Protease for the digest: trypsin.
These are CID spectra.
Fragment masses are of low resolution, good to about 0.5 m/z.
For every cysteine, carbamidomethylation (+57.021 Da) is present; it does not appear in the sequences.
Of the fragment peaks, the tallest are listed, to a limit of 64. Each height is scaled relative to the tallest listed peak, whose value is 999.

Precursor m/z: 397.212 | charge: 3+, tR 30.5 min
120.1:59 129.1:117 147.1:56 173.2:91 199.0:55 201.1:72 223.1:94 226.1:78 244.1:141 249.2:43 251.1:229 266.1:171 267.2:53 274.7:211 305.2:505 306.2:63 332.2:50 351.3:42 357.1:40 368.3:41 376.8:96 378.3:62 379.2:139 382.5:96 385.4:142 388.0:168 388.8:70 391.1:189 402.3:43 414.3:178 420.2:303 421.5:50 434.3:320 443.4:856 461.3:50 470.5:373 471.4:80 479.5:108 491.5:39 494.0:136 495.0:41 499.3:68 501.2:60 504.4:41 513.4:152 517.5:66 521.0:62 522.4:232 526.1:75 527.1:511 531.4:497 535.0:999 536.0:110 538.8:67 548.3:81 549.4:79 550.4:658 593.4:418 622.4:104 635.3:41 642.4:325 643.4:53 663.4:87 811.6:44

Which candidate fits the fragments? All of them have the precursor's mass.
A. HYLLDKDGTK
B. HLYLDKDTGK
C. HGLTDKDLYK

The answer is B, HLYLDKDTGK.

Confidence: confident, 99%
Ions assigned: 129.1 is y1-H2O, 147.1 is y1, 223.1 is a2, 251.1 is b2, 274.7 is y5++, 305.2 is y3, 332.2 is y6++, 376.8 is b6-H2O++, 402.3 is y4-H2O, 414.3 is b3, 420.2 is y4, 434.3 is b7-H2O++, 443.4 is b7++, 461.3 is y8-H2O++, 470.5 is y8++, 494.0 is b8++, 499.3 is a4, 513.4 is b9-H2O++, 522.4 is b9++, 527.1 is y9++, 548.3 is y5, 642.4 is b5, 643.4 is b5 isotope, 663.4 is y6